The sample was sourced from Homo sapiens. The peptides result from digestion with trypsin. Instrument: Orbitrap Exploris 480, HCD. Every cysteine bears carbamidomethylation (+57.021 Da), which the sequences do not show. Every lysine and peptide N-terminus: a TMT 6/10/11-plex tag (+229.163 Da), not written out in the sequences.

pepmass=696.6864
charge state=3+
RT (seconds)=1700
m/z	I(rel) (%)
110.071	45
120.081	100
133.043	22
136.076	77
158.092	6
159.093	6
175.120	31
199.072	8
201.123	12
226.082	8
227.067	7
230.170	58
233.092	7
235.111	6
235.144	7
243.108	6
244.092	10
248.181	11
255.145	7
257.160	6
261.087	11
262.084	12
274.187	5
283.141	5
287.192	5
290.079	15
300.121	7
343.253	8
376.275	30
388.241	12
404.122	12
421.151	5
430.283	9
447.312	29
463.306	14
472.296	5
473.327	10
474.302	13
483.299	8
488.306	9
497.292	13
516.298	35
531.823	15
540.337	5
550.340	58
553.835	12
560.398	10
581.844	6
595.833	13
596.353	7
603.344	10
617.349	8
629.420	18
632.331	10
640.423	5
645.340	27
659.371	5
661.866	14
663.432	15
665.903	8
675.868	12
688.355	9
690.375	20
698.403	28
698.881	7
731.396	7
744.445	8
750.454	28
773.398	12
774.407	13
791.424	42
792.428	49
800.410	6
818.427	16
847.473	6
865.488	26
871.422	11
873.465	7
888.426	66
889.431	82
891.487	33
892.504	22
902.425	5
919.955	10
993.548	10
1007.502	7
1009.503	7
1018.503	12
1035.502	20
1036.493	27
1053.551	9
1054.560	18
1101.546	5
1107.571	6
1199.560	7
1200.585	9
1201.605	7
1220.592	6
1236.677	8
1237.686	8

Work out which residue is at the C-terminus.
Arginine, i.e. R.

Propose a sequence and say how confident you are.
GTQEQDFYVTSETVVR
Match probability: 0.99
Other possibilities: none close

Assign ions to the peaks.
120.081 F immonium | 136.076 Y immonium | 158.092 y1-NH3 | 175.120 y1 | 230.170 whole tag | 257.160 y2-NH3 | 274.187 y2 | 287.192 b1 | 388.241 b2 | 474.302 y4 | 488.306 a3 | 516.298 b3 | 603.344 y5 | 617.349 a4 | 645.340 b4 | 690.375 y6 | 773.398 b5 | 774.407 y7-NH3 | 791.424 y7 | 873.465 y8-NH3 | 888.426 b6 | 1007.502 a7 | 1035.502 b7 | 1053.551 y9

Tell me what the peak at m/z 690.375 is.
The annotation at m/z 690.375 is y6, which stands for the last 6 residues (SETVVR), charge 1+.